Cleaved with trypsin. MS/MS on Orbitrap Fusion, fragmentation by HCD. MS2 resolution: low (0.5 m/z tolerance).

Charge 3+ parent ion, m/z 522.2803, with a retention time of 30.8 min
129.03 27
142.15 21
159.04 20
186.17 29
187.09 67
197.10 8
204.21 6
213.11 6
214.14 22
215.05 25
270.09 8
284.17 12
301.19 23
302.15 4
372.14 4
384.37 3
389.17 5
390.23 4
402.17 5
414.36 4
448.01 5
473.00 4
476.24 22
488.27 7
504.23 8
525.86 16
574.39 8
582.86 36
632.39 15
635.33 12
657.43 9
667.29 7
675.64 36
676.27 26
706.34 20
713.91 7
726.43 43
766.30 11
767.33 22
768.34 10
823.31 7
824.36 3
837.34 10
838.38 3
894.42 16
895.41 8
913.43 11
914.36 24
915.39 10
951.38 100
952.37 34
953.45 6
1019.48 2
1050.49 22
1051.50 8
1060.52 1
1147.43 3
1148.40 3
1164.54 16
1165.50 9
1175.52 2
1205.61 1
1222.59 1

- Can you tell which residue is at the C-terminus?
  Lysine, written K.

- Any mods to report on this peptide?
  No, none.

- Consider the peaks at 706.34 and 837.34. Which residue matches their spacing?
  Here the gap is 131.00, a match for methionine (M) with its residue mass of 131.04.

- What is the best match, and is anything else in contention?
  {"ITSVNVGGMAFRQGK": "firm"}

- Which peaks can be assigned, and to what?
  y2+: 204.21
y4+: 488.27
y5+: 635.33
y6+: 706.34
y7+: 837.34
y8+: 894.42
y9+: 951.38
y9++: 476.24
y10+: 1050.49
y10++: 525.86
y11+: 1164.54
y11++: 582.86
y12++: 632.39
y13++: 675.64
y14++: 726.43
b2+: 215.05
b3+: 302.15
y1-H2O+: 129.03
y2-H2O+: 186.17
b2-H2O+: 197.10
b3-H2O+: 284.17
b10-NH3+: 913.43
b11-NH3+: 1060.52
a2+: 187.09
y7+ isotope: 838.38
y8+ isotope: 895.41
y9+ isotope: 952.37
y10+ isotope: 1051.50
y11+ isotope: 1165.50

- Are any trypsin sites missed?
  missed=1; after R12.